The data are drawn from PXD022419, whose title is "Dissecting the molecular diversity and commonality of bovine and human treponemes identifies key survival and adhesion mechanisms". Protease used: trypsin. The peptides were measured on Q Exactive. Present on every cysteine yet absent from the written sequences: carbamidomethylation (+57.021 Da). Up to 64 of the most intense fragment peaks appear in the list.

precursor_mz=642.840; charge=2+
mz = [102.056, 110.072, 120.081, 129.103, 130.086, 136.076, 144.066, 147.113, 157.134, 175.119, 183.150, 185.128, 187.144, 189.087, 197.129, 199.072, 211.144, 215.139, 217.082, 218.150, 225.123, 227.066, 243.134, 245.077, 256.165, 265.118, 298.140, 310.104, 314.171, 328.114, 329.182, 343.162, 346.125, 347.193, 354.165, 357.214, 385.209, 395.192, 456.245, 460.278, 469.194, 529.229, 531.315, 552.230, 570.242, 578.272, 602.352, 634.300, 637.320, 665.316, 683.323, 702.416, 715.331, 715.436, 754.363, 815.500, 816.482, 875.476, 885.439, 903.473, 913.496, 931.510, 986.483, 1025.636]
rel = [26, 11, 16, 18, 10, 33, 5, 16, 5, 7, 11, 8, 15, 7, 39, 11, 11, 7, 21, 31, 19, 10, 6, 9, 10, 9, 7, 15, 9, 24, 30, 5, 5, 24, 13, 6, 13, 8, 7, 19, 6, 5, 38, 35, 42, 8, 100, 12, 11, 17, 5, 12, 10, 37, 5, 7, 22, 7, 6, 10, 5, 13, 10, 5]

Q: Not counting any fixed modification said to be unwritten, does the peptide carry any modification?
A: Yes. Modification(s): cyclisation to pyroglutamate on the N-terminus.

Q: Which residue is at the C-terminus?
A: K (lysine).

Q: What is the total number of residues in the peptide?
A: Number of residues: 12.

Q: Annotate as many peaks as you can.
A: {"102.056": "immonium E", "129.103": "y1-H2O", "130.086": "y1-NH3", "147.113": "y1", "157.134": "int(IA-CO)", "185.128": "int(IA)", "187.144": "int(TI-CO)", "189.087": "int(DT-CO)", "197.129": "a2", "199.072": "int(DT-H2O)", "215.139": "int(TI)", "217.082": "int(DT)", "218.150": "y2", "225.123": "b2", "227.066": "int(ED-H2O)", "243.134": "int(IE)", "245.077": "int(ED)", "256.165": "int(IAA)", "314.171": "int(AIE)", "328.114": "int(EDT-H2O)", "329.182": "y3-H2O", "346.125": "int(EDT)", "347.193": "y3", "354.165": "b3", "357.214": "int(TIAA)", "385.209": "int(AAIE)", "460.278": "y4", "469.194": "b4", "531.315": "y5", "552.230": "b5-H2O", "570.242": "b5", "602.352": "y6", "665.316": "b6-H2O", "683.323": "b6", "715.436": "y7", "754.363": "b7", "816.482": "y8", "913.496": "y9-H2O", "931.510": "y9"}

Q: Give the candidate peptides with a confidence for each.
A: (pyro)-QIEDTIAAIEAK
Certainty: secure, 99%

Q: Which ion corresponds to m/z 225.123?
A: The ion at m/z 225.123 is b2, corresponding to the first 2 residues (QI), charge 1+.